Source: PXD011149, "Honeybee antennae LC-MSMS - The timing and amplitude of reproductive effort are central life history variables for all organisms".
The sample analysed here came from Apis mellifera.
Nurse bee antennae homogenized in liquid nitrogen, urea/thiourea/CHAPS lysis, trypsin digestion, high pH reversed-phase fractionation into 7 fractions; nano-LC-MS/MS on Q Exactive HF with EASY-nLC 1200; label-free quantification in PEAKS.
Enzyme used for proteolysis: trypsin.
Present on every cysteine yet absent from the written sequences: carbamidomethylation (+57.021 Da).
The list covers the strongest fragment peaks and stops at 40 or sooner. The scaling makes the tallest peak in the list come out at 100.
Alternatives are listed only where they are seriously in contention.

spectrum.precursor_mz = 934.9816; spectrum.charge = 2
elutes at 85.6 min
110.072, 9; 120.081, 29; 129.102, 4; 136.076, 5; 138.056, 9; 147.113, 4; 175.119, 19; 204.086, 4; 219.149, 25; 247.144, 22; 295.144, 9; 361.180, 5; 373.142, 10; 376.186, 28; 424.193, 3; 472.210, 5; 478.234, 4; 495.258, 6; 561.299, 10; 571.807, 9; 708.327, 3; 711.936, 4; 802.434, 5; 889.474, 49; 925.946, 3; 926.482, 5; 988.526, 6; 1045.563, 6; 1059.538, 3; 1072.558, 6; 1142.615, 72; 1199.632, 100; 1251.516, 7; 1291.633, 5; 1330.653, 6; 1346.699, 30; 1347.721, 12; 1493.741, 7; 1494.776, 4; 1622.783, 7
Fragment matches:
y1	175.119
y3	361.180
y5	561.299
y7	802.434
y8	889.474
y10	1045.563
y11	1142.615
y11 2+	571.807
y12	1199.632
y13	1346.699
b2	247.144
b3	376.186
b12-NH3	1291.633
a2	219.149
internal FF	295.144
immonium F	120.081
Assignment: FVEFFGPGVSQLSIADR
Confidence in the match: secure, 99%
Runners-up: none found
Intensity explained: 76%
Bonds covered: 11 of 16
Protein: Cytoplasmic aconitate hydratase (409485, A0A7M7TF08)
Residues: 279-295
Organism: Apis mellifera
Precursor neutral mass: 1867.949 Da